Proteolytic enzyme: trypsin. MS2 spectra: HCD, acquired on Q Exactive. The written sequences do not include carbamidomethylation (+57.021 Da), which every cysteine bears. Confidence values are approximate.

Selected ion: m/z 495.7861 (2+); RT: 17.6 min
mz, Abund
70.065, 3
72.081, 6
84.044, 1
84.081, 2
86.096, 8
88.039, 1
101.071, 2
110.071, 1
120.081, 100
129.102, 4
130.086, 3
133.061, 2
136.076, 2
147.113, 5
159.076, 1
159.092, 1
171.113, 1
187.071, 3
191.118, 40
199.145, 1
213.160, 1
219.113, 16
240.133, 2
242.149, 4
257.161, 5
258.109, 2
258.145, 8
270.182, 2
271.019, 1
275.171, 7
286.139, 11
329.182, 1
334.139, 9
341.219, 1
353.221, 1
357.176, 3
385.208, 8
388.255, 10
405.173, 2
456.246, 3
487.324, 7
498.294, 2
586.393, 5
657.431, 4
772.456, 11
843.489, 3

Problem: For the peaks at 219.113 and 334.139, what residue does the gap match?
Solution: Peak-to-peak difference 115.026; matches aspartate (D), residue mass 115.027.

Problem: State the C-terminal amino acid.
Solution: That is lysine (K).

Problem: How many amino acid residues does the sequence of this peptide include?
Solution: 9 residues long.

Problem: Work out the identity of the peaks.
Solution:
ion	m/z
imm. F	120.081
a2+	191.118
b2+	219.113
y7+	772.456
int. DAV	286.139
y3+	388.255
b3+	334.139
int. DAVV	385.208
y2-NH3+	258.145
imm. L/I	86.096
y2+	275.171
y4+	487.324
imm. V	72.081
y5+	586.393
y2-H2O+	257.161
y1+	147.113
int. IQ	242.149
y1-H2O+	129.102
y6+	657.431
y8+	843.489
y1-NH3+	130.086
int. ADAV	357.176
int. AD	187.071
int. AVV	270.182
imm. K-NH3	84.081
imm. Q	101.071
b4+	405.173
int. ADA	258.109
int. AD-CO	159.076
int. VIQ	341.219
int. AV	171.113
int. VV	199.145
int. VI	213.160
imm. Q-NH3	84.044
imm. D	88.039

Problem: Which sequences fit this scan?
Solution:
#1 FADAVVIQK (99%)

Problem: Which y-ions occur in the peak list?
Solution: y1, y2, y3, y4, y5, y6, y7 and y8.

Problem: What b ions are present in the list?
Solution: b2, b3 and b4.

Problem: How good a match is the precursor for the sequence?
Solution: The theoretical value, m/z 495.7846, yields a relative error of +3.1 ppm.